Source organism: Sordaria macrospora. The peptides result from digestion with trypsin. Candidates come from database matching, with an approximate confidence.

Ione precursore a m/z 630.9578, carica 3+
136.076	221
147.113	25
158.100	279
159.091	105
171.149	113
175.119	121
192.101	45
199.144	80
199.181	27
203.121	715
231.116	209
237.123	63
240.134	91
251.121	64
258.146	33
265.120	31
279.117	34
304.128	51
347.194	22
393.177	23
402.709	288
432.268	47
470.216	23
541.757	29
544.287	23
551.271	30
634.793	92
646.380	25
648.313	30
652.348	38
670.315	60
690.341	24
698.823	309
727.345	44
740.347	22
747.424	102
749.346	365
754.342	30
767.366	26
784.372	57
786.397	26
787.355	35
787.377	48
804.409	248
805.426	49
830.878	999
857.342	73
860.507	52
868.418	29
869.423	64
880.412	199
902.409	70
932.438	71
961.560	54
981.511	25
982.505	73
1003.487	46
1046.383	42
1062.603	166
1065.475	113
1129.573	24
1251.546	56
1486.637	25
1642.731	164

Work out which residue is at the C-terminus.
R, arginine.

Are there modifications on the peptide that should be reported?
Negative.

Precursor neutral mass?
1889.852 Da, calculated as (m/z − 1.00728) × 3.

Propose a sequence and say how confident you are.
MVYTGAWYDGWETRR [secure, 99%]

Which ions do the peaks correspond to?
136.076,imm. Y
159.091,imm. W
175.119,y1
203.121,a2
231.116,b2
237.123,internal YT-CO
265.120,internal YT
393.177,internal YTGA
402.709,y6++
432.268,y3
541.757,y8++
544.287,y4-NH3
634.793,y9++
670.315,y10++
698.823,y11++
740.347,y12-H2O++
749.346,y12++
786.397,y6-H2O
787.377,y6-NH3
804.409,y6
830.878,y13++
880.412,y14++
902.409,y7-NH3
1065.475,y8-NH3
1251.546,y9-NH3
1642.731,y13-H2O

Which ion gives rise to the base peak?
The ion y13++ gives the peak at m/z 830.878; it corresponds to the last 13 residues (YTGAWYDGWETRR), charge 2+.